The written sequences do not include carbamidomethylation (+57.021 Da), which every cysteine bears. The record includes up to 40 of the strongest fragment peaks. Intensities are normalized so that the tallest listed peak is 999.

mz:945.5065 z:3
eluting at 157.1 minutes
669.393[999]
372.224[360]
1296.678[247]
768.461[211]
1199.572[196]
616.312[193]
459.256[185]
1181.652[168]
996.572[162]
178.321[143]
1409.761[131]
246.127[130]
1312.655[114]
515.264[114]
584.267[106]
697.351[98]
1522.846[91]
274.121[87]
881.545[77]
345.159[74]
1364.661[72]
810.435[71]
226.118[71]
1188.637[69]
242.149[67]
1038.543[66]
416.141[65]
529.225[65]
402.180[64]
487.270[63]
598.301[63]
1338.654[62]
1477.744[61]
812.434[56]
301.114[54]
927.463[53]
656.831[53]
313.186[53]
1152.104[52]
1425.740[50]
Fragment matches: 372.224 -> y3, 459.256 -> y4, 669.393 -> y6, 768.461 -> y7, 881.545 -> y8, 996.572 -> y9, 1181.652 -> y11, 1296.678 -> y12, 1409.761 -> y13, 1522.846 -> y14, 274.121 -> b2, 345.159 -> b3, 402.180 -> b4, 515.264 -> b5, 616.312 -> b6, 812.434 -> b8, 927.463 -> b9, 1199.572 -> b12, 1312.655 -> b13, 1425.740 -> b14, 1152.104 -> y22-NH3++, 598.301 -> b6-H2O, 246.127 -> a2, 487.270 -> a5, 226.118 -> PQ internal, 242.149 -> QI internal, 301.114 -> DGQ internal, 416.141 -> DGQD internal, 584.267 -> PVDSGQ internal
Candidate: CIAGLTPVDSGQILLDGQDIVPLSPQK 0.99
Modified residues: only the fixed ones; Calculated mass: 2833.4895 Da; Precursor mass error: +2.9 ppm; Bond coverage: 18 of 26; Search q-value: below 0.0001; Observed mass: 2833.498 Da

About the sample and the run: Sample details: organism: Homo sapiens; method: Orbitrap Fusion Lumos, trypsin digest, EThcD. Proteins were subjected to digestion with trypsin. Fragmentation = HCD.